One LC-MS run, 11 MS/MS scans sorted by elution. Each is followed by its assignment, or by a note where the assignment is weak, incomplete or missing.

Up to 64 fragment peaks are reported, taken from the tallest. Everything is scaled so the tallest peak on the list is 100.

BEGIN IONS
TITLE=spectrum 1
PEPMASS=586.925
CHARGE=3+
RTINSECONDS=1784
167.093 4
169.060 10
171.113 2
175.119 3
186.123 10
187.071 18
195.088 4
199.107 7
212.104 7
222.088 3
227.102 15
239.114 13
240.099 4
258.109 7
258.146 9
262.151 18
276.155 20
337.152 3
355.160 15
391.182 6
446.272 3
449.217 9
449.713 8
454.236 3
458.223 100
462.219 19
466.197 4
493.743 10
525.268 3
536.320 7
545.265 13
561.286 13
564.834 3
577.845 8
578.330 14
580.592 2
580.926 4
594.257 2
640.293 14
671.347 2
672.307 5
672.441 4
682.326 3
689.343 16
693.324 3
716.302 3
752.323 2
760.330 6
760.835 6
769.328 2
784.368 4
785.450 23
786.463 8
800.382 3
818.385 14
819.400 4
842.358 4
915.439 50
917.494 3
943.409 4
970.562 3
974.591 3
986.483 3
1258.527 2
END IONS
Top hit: THSFENVTC[Carbamidomethyl]HPADSR picked at isotope +1
Confidence in the match: 0.90
Calculated mass: 1756.7587 Da
Bonds covered: 8 of 14
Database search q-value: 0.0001
Fragment annotation: 175.119: y1, 262.151: y2, 545.265: y5, 682.326: y6, 842.358: y7, 943.409: y8, 760.330: y13^2, 239.114: b2, 716.302: b6, 580.592: precursor-H2O^3, 580.926: precursor-H2O^3 isotope, 760.835: y13^2 isotope

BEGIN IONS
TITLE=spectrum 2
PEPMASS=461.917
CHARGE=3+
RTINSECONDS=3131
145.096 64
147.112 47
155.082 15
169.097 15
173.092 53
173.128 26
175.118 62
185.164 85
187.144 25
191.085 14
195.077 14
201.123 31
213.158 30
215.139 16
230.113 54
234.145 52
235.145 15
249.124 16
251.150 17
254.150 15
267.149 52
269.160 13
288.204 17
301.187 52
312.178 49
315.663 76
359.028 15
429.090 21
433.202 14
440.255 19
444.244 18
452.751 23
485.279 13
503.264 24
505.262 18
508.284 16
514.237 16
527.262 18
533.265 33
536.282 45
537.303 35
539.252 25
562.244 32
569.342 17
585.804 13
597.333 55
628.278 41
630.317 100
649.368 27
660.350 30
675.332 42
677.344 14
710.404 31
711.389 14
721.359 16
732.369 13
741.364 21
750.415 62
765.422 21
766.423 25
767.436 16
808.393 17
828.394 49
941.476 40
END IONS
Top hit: VLTQLSLNSDHR picked at isotope +1
Confidence in the match: 0.99
Calculated mass: 1381.7314 Da
Bonds covered: 8 of 11
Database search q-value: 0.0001
Fragment annotation: 175.118: y1, 312.178: y2, 514.237: y4, 628.278: y5, 741.364: y6, 828.394: y7, 941.476: y8, 213.158: b2, 185.164: a2

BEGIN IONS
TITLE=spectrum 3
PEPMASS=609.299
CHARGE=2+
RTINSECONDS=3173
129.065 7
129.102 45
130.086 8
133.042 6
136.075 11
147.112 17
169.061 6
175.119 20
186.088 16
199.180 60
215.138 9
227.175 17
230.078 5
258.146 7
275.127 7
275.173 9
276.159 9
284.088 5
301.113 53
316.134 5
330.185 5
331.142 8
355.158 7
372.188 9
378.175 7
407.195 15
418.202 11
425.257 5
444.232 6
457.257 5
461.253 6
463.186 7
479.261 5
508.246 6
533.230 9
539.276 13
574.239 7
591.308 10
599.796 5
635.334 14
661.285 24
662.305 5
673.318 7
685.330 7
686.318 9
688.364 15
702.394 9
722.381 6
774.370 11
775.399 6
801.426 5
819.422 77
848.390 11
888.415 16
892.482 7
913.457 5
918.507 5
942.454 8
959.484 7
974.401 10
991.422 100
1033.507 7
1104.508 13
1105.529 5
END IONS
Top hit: IICNLQDNER
Confidence in the match: 0.99
Calculated mass: 1216.5870 Da
Bonds covered: 8 of 9
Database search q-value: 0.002
Fragment annotation: 175.119: y1, 418.202: y3, 533.230: y4, 661.285: y5, 331.142: y5^2, 774.370: y6, 888.415: y7, 991.422: y8, 1104.508: y9, 227.175: b2, 330.185: b3, 444.232: b4, 974.401: y8-NH3, 199.180: a2

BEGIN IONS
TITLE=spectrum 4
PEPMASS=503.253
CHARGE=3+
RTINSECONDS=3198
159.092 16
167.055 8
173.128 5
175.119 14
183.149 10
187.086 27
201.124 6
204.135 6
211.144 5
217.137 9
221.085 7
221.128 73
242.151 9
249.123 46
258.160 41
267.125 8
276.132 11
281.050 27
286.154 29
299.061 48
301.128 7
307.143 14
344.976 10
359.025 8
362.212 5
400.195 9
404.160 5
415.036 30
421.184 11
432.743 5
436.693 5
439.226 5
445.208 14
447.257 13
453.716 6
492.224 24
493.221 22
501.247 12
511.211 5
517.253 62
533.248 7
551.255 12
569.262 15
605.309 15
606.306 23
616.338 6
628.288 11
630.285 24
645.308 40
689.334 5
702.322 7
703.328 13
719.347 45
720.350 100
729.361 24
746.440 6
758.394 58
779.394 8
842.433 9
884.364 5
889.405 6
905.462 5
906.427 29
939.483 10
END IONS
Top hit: HTQTTPLVEYYR
Confidence in the match: 0.85
Calculated mass: 1506.7467 Da
Bonds covered: 6 of 11
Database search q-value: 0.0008
Fragment annotation: 175.119: y1, 501.247: y3, 630.285: y4, 729.361: y5, 842.433: y6, 939.483: y7, 569.262: b5, 779.394: b7, 551.255: b5-H2O, 276.132: b5-H2O^2

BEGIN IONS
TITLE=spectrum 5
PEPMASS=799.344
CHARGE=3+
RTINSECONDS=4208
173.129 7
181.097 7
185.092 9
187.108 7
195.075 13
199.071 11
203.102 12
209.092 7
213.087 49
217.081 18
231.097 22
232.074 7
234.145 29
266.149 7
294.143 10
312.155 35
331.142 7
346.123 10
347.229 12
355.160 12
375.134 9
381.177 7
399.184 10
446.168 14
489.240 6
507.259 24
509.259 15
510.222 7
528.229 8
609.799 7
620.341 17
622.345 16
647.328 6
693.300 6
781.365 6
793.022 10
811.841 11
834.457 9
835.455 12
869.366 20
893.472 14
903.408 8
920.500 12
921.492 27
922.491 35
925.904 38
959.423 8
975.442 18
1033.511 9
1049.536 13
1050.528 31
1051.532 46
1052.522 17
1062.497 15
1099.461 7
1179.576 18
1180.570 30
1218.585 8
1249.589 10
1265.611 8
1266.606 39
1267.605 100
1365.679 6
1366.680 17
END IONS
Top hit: VDC[Carbamidomethyl]AVLDC[Carbamidomethyl]EDGVAENMKNEAR picked at isotope +1
Confidence in the match: 0.90
Calculated mass: 2394.0250 Da
Bonds covered: 8 of 20
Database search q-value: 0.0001
Fragment annotation: 489.240: y4, 1062.497: y9, 1218.585: y11, 609.799: y11^2, 811.841: y14^2, 869.366: y15^2, 925.904: y16^2, 975.442: y17^2, 375.134: b3, 446.168: b4, 187.108: a2, 793.022: precursor-H2O^3

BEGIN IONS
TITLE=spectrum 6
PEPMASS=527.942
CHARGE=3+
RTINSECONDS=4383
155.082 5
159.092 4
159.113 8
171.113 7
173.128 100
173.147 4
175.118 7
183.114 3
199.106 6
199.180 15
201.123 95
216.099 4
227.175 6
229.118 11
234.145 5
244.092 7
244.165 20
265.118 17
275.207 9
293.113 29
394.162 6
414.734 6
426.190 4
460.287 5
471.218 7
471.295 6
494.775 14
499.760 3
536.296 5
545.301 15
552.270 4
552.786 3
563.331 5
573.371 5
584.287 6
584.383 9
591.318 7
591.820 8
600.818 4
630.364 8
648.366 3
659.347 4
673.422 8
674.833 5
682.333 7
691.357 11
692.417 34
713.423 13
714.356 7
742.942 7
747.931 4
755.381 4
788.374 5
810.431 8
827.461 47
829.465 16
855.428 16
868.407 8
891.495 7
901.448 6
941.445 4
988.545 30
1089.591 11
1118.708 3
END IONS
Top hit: SIYETPSMGLLDKK
Confidence in the match: 0.85
Calculated mass: 1580.8120 Da
Bonds covered: 6 of 13
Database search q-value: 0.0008
Fragment annotation: 275.207: y2, 673.422: y6, 891.495: y8, 988.545: y9, 494.775: y9^2, 1089.591: y10, 545.301: y10^2, 691.357: y12^2, 201.123: b2, 536.296: y10-H2O^2, 600.818: y11-H2O^2, 183.114: b2-H2O, 173.128: a2, 171.113: internal GL, 199.106: internal TP, 199.180: internal LL-CO, 227.175: internal LL, 229.118: internal LD, 265.118: internal YE-CO, 293.113: internal YE, 394.162: internal YET

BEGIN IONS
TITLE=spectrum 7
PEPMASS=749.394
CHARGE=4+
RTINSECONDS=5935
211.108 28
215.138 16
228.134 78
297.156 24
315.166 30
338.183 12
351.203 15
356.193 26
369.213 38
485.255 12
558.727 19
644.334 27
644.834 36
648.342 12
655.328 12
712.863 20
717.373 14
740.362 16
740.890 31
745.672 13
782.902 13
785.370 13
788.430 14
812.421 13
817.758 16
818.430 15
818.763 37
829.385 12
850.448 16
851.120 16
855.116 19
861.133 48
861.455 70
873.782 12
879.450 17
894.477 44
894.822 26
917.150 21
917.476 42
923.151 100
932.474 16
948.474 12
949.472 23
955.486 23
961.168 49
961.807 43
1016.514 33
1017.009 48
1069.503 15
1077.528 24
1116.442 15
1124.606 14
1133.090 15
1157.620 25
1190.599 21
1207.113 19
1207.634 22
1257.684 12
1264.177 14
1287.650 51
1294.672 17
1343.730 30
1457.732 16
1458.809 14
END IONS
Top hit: LNSVQSSERPLFLVHPIEGSTTVFHSL
Confidence in the match: 0.90
Calculated mass: 2993.5611 Da
Bonds covered: 11 of 26
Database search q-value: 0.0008
Fragment annotation: 356.193: y3, 948.474: y9, 1077.528: y10, 1190.599: y11, 1287.650: y12, 644.334: y12^2, 712.863: y13^2, 818.430: y22^3, 861.133: y23^3, 923.151: y25^3, 961.168: y26^3, 228.134: b2, 315.166: b3, 338.183: y3-H2O, 485.255: y4-H2O, 211.108: b2-NH3, 297.156: b3-H2O, 894.477: b16-NH3^2, 644.834: y12^2 isotope, 818.763: y22^3 isotope

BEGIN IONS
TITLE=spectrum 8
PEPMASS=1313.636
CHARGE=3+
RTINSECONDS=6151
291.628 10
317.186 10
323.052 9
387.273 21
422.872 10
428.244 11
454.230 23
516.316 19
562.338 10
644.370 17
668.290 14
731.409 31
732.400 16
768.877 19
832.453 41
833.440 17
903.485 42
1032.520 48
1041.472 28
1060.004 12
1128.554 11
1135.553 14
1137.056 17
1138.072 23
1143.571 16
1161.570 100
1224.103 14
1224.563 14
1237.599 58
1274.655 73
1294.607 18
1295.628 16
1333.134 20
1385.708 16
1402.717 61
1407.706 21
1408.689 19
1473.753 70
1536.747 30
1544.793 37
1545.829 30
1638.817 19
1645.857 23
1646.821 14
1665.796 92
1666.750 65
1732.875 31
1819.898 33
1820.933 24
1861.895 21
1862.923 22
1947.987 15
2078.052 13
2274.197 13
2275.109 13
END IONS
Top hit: LAGGGPGMDREPVGLEEPVEQSSTAAQLEEATSQELVR picked at isotope +1
Confidence in the match: 0.99
Calculated mass: 3936.9011 Da
Bonds covered: 23 of 37
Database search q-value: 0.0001
Fragment annotation: 387.273: y3, 516.316: y4, 644.370: y5, 731.409: y6, 832.453: y7, 903.485: y8, 1032.520: y9, 1161.570: y10, 1274.655: y11, 1402.717: y12, 1473.753: y13, 1544.793: y14, 1645.857: y15, 1732.875: y16, 1819.898: y17, 1947.987: y18, 1137.056: y21^2, 1041.472: b11, 1237.599: b13, 1294.607: b14, 1407.706: b15, 1536.747: b16, 768.877: b16^2, 1665.796: b17, 1861.895: b19, 1060.004: b21^2, 1143.571: y10-H2O, 1385.708: y12-NH3, 1128.554: y21-NH3^2, 2275.109: b23-H2O, 1224.103: b25-H2O^2, 1224.563: b25-NH3^2, 454.230: internal PVEQ

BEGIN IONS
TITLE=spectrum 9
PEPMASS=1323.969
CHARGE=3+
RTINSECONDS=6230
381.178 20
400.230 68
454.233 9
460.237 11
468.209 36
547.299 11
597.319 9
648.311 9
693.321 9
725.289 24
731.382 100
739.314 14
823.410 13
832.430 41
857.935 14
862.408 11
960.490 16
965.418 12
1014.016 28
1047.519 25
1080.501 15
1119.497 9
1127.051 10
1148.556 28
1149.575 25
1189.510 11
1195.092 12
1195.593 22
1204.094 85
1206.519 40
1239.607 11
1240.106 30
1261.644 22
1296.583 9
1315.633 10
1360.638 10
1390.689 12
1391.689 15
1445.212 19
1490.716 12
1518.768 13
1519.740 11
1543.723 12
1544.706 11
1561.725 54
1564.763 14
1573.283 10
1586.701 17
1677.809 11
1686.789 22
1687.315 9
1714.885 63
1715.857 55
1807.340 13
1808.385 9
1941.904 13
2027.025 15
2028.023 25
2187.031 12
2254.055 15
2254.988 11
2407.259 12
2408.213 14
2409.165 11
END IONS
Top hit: ELIPGSPEPC[Carbamidomethyl]PGQQAPGPEPSQPVQELTSQTPSFPQR picked at isotope +2
Confidence in the match: 0.80
Other contenders: ELIPGSPEPC[Carbamidomethyl]PGQQ[Deamidated]APGPEPSQPVQELTSQTPSFPQR picked at isotope +1, probability 0.10; ELIPGSPEPC[Carbamidomethyl]PGQ[Deamidated]QAPGPEPSQPVQELTSQTPSFPQR picked at isotope +1, probability 0.05
Deamidation and a 13C precursor both add about 1 Da.
Fragment annotation (top candidate): 400.230: y3, 547.299: y4, 731.382: y6, 832.430: y7, 960.490: y8, 1047.519: y9, 1148.556: y10, 1261.644: y11, 1390.689: y12, 1518.768: y13, 1714.885: y15, 857.935: y15^2, 2027.025: y18, 1014.016: y18^2, 1127.051: y20^2, 1204.094: y22^2, 1239.607: y23^2, 1573.283: y29^2, 597.319: b6, 823.410: b8, 1080.501: b10, 1490.716: b14, 1561.725: b15, 1941.904: b19, 2254.055: b22, 1195.092: y22-H2O^2, 1195.593: y22-NH3^2, 1564.763: y29-NH3^2, 1677.809: y31-NH3^2, 1543.723: b15-H2O, 1544.706: b15-NH3, 381.178: internal PGPE, 468.209: internal PGSPE, 1240.106: y23^2 isotope, 1391.689: y12 isotope, 2028.023: y18 isotope

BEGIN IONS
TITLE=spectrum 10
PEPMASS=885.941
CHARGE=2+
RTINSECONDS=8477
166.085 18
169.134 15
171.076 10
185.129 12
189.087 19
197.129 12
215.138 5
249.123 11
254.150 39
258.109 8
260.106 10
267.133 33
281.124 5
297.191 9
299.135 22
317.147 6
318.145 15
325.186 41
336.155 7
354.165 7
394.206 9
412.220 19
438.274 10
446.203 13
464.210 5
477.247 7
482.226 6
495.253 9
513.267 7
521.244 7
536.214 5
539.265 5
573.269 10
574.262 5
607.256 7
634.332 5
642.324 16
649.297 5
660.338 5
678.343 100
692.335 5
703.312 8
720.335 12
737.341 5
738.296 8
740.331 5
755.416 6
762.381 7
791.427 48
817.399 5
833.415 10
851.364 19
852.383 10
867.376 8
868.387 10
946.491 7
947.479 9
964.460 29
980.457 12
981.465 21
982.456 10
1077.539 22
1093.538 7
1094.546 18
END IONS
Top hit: LAMQEFM[Oxidation]ILPVGASTF
Confidence in the match: 0.99
Calculated mass: 1769.8732 Da
Bonds covered: 10 of 15
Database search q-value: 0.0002
Fragment annotation: 166.085: y1, 267.133: y2, 354.165: y3, 482.226: y5, 678.343: y7, 791.427: y8, 185.129: b2, 573.269: b5, 720.335: b6, 867.376: b7, 980.457: b8, 1093.538: b9, 249.123: y2-H2O, 336.155: y3-H2O, 464.210: y5-H2O, 660.338: y7-H2O, 703.312: b6-NH3, 254.150: internal PVG, 317.147: internal GAST, 325.186: internal PVGA, 412.220: internal PVGAS, 513.267: internal PVGAST, 536.214: internal MQEF

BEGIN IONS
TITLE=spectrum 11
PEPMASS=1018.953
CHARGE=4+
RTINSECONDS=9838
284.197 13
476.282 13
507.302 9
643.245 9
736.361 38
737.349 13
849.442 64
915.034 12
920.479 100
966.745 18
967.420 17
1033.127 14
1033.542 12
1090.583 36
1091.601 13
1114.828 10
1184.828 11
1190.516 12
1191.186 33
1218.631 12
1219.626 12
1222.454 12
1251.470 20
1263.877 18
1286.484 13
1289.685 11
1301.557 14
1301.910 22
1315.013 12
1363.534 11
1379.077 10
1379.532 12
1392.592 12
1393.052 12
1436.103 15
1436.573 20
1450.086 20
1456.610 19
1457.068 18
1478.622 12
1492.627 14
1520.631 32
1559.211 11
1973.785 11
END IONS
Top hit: GILGYTEDQVVSC[Carbamidomethyl]DFNSDSHSSTFDAGAGIALNDNFVK and a sodium ion in place of a proton (+21.982 Da), position not fixed by the fragments
Confidence in the match: 0.40
Fragment annotation: 507.302: y4, 736.361: y6, 849.442: y7, 920.479: y8, 1090.583: y10, 1218.631: y12, 1289.685: y13, 1190.516: y33^3, 1263.877: y35^3, 1301.557: y36^3, 284.197: b3, 1392.592: b25^2, 1456.610: b27^2, 1520.631: b29^2, 1219.626: y12 isotope

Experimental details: Biological source: Cricetulus griseus. The sample: strain: CHO-K1 (monoclonal antibody producing); material: cells; medium: SFM-II; treatment: temperature shift to 31 °C. Proteolytic enzyme: trypsin. The fragmentation method was HCD, and the measurements were made on Orbitrap Eclipse.